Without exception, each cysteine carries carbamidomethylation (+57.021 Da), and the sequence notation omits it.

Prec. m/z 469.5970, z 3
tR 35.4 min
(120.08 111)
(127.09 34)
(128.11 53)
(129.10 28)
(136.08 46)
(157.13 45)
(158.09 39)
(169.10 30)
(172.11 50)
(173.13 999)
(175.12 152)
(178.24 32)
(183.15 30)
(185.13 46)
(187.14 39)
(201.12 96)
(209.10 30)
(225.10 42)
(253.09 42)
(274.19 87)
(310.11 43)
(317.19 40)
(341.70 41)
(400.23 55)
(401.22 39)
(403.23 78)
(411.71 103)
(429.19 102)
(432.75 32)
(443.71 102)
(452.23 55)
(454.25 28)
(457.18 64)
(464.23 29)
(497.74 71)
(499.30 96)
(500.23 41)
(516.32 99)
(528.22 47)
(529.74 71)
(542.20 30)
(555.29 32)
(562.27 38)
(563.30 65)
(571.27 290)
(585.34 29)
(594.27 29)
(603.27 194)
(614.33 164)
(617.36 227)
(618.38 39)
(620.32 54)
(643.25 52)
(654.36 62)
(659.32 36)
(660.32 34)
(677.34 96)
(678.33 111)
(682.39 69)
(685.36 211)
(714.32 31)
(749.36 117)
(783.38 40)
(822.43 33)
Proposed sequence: INHSPGAITLEVR
Assignment confidence: 99%
Monoisotopic mass: 1405.7678 Da | Error: +1.0 ppm | Bonds covered: 7 of 12 | Source protein: Xylose import ATP-binding protein XylG (xylG, Q2RGX2) | Protein positions: 251-263
Identified fragments:
y1+	175.12
y2+	274.19
y3+	403.23
y4+	516.32
y5+	617.36
b4+	452.23
b7+	677.34
y1-NH3+	158.09
b7-H2O+	659.32

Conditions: The biological source of the sample is Moorella thermoacetica ATCC 39073. Proteomics of the Moorella thermoacetica-CdS photosynthetic biohybrid system, aiming to clarify electron transport, CO2 fixation and energy production. Recorded for this sample: strain: ATCC 39073. The digest was prepared with trypsin. Which instrument and fragmentation? Orbitrap Fusion Lumos and HCD.